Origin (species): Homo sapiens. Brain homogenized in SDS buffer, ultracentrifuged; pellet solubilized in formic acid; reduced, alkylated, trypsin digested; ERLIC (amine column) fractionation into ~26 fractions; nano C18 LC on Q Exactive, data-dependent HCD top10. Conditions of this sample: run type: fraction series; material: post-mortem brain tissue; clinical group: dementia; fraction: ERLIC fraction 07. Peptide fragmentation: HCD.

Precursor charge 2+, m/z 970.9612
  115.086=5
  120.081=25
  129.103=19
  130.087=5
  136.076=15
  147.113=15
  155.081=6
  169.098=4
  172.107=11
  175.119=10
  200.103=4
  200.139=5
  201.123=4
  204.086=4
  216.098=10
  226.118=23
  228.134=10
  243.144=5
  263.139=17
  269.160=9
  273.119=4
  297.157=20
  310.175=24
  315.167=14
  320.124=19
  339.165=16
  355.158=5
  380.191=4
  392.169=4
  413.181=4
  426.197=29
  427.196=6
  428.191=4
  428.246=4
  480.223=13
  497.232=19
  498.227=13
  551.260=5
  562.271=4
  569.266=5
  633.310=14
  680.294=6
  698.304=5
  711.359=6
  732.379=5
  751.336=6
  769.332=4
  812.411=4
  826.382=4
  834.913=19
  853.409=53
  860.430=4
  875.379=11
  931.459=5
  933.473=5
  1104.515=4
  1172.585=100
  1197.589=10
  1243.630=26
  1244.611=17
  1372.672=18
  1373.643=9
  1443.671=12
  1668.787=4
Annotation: 175.119: y1 +R | 392.169: y3 +C(+57.02)G | 562.271: y5 +GL | 633.310: y6 +A | 732.379: y7 +V | 860.430: y8 +Q | 931.459: y9 +A | 1172.585: y12 +PGS | 1243.630: y13 +A | 1372.672: y14 +E | 1668.787: y18 | 834.913: y18++ | 273.119: b4 | 427.196: b6 +PG | 498.227: b7 +A | 569.266: b8 +A | 698.304: b9 +E | 769.332: b10 +A | 826.382: y18-NH3++ | 480.223: b7-H2O | 551.260: b8-H2O | 680.294: b9-H2O | 751.336: b10-H2O | 200.103: int. GAA | 216.098: int. GSA | 226.118: int. PGA | 228.134: int. VAG | 297.157: int. PGAA | 355.158: int. EAPG | 426.197: int. PGAAE | 497.232: int. PGAAEA
Top candidate: AGGSPGAAEAPGSAQVAGLC(+57.02)GR
Match confidence: 99%
Formula: C78H129N27O29S
Calculated mass: 1939.9170 Da
Taxon: Homo sapiens
Observed mass: 1939.908 Da
Residues the ladder does not order: A1-S4, P5-G6, P11-S13, G18-L19, C20-G21